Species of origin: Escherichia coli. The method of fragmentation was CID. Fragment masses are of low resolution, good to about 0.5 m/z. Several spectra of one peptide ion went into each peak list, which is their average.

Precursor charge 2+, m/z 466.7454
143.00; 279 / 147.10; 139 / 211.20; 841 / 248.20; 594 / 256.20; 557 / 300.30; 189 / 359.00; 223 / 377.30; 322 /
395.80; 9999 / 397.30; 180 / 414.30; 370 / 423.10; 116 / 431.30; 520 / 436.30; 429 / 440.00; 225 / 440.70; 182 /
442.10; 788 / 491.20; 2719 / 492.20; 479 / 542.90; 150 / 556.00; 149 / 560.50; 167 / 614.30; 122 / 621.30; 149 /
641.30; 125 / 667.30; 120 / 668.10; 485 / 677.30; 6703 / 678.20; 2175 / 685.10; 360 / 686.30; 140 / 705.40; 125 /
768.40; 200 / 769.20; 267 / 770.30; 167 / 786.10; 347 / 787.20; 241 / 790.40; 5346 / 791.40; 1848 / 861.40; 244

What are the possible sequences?
AALWNETK
Assignment confidence: high, 99%
Lower-ranked matches: none

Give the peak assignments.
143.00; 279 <b2> / 147.10; 139 <y1> / 211.20; 841 <unknown> / 248.20; 594 <y2> / 256.20; 557 <b3> / 300.30; 189 <unknown> / 359.00; 223 <unknown> / 377.30; 322 <y3> /
395.80; 9999 <y6++> / 397.30; 180 <unknown> / 414.30; 370 <a4> / 423.10; 116 <unknown> / 431.30; 520 <y7++> / 436.30; 429 <unknown> / 440.00; 225 <unknown> / 440.70; 182 <unknown> /
442.10; 788 <b4> / 491.20; 2719 <y4> / 492.20; 479 <y4 isotope> / 542.90; 150 <unknown> / 556.00; 149 <unknown> / 560.50; 167 <unknown> / 614.30; 122 <unknown> / 621.30; 149 <unknown> /
641.30; 125 <unknown> / 667.30; 120 <unknown> / 668.10; 485 <unknown> / 677.30; 6703 <y5> / 678.20; 2175 <y5 isotope> / 685.10; 360 <b6> / 686.30; 140 <unknown> / 705.40; 125 <unknown> /
768.40; 200 <b7-H2O> / 769.20; 267 <b7-NH3> / 770.30; 167 <b7-NH3 isotope> / 786.10; 347 <unknown> / 787.20; 241 <unknown> / 790.40; 5346 <y6> / 791.40; 1848 <y6 isotope> / 861.40; 244 <y7>

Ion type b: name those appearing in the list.
b2, b3, b4 and b6.

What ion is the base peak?
You are looking at y6++ at m/z 395.80, which corresponds to the last 6 residues (LWNETK), charge 2+.